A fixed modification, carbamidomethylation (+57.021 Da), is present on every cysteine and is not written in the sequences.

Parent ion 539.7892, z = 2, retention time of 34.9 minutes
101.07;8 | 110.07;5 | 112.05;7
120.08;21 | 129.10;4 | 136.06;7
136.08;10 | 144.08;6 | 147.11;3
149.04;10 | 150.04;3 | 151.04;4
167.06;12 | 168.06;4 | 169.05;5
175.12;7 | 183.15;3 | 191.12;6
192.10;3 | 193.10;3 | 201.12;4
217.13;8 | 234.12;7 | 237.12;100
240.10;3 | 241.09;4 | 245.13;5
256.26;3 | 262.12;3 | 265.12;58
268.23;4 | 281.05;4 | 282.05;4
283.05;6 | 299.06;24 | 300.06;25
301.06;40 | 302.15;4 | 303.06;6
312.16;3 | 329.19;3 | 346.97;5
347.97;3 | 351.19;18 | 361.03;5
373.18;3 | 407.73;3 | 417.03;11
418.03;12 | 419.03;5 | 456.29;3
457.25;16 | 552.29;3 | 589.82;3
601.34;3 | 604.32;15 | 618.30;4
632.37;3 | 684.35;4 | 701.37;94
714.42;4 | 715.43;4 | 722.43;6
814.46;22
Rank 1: TYLPFGAGPR 99%
Mods: none; Calculated monoisotopic mass: 1077.5607 Da; Error: +2.9 ppm; Organism: Homo sapiens; Order not shown by the fragments: T1-Y2, G6-A7, G8-P9
Ions assigned: 120.08: imm. F | 136.08: imm. Y | 175.12: y1 | 217.13: internal PF-CO | 237.12: a2 | 245.13: internal PF | 265.12: b2 | 302.15: internal PFG | 312.16: y3-NH3 | 329.19: y3 | 351.19: y7²⁺ | 373.18: internal PFGA | 407.73: y8²⁺ | 457.25: y5 | 604.32: y6 | 684.35: y7-NH3 | 701.37: y7 | 814.46: y8

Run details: Sample from Homo sapiens. Sample details: run type: fraction series; strain: MHCC97H; material: cells; health: hepatocellular carcinoma; method: Q Exactive, data-dependent LC-MS/MS. The fragments were produced by HCD.